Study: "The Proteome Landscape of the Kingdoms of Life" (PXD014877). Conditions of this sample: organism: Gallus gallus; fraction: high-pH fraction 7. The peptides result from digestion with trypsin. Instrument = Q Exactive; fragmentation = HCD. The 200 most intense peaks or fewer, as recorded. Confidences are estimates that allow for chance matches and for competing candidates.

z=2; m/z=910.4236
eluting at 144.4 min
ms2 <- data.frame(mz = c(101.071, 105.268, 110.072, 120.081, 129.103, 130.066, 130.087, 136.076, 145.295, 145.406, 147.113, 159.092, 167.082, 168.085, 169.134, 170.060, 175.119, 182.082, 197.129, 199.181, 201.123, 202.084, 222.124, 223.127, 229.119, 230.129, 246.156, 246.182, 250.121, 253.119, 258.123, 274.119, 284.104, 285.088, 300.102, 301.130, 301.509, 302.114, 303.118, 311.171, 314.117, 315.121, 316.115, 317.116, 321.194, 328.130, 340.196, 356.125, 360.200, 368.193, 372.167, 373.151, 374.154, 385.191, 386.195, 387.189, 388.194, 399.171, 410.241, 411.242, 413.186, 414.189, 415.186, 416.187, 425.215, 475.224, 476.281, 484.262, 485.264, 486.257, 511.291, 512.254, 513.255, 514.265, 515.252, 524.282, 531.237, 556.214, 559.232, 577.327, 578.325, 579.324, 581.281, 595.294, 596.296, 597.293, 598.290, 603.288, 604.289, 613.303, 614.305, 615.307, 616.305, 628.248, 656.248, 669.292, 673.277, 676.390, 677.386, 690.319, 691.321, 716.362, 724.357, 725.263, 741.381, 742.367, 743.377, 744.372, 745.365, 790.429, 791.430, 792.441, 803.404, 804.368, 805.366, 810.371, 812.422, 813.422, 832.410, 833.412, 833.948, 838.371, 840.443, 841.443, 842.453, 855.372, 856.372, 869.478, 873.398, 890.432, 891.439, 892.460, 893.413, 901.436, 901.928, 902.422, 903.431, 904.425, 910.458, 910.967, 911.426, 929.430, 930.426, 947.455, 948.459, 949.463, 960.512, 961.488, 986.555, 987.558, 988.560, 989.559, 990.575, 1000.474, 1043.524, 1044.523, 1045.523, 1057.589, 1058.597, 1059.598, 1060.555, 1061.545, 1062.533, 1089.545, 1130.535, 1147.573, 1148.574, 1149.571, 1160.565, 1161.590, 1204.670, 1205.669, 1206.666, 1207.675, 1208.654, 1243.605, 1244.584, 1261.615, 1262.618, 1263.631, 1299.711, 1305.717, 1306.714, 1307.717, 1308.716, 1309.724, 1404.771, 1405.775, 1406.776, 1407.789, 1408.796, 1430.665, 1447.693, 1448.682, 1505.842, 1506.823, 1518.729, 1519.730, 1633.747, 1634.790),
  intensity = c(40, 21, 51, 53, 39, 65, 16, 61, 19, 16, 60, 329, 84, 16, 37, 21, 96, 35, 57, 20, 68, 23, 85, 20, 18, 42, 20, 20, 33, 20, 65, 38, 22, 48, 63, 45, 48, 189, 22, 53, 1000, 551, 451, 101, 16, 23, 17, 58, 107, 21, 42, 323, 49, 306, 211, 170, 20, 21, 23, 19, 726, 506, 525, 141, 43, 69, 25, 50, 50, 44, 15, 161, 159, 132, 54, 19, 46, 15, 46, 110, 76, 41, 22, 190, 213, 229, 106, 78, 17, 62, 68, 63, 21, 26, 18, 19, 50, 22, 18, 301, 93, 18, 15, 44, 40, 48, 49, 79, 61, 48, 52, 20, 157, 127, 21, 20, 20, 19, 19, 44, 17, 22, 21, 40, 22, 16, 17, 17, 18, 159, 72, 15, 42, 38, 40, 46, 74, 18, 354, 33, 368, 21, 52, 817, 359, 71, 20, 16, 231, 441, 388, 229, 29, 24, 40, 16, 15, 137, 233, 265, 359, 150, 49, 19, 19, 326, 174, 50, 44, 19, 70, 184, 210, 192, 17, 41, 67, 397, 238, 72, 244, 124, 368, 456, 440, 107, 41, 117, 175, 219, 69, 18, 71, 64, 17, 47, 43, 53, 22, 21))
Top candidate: WDAWNSLGSLSQDNAR [99%]
Mods: none
Formula: C78H114N24O27
Matched intensity: 27%
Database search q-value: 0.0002
From protein: Enoyl-CoA delta isomerase 2 (ECI2, A0A8V0YAB8)
Position in protein: 99-114
Organism: Gallus gallus
Precursor neutral mass: 1818.833 Da
Residues whose order the peaks leave open: none
What each peak is: 947.455 y9, 1261.615 y12, 948.459 y9 M+1, 1060.555 y10, 159.092 imm W, 1147.573 y11, 373.151 b3, 690.319 y6, 1262.618 y12 M+1, 302.114 b2, 1148.574 y11 M+1, 890.432 y8, 803.404 y7, 360.200 y3, 175.119 y1, 691.321 y6 M+1, 603.288 y5, 891.439 y8 M+1, 1263.631 y12 M+2, 1447.693 y13, 949.463 y9 M+2, 475.224 y4, 1244.584 y12-NH3, 1519.730 y14 M+1, 1149.571 y11 M+2, 673.277 b5, 374.154 b3 M+1, 559.232 b4, 531.237 a4, 1518.729 y14, 372.167 internal AWN, 1243.605 y12-H2O, 1043.524 y10-NH3, 101.071 imm Q, 274.119 a2, 303.118 b2 M+1, 1633.747 y15, 284.104 b2-H2O, 246.156 y2, 1130.535 b10, 1430.665 y13-NH3, 656.248 b5-NH3, 873.398 b7, 856.372 b7-NH3, 604.289 y5 M+1, 1044.523 y10-NH3 M+1, 855.372 b7-H2O, 724.357 y13++, 1045.523 y10-NH3 M+2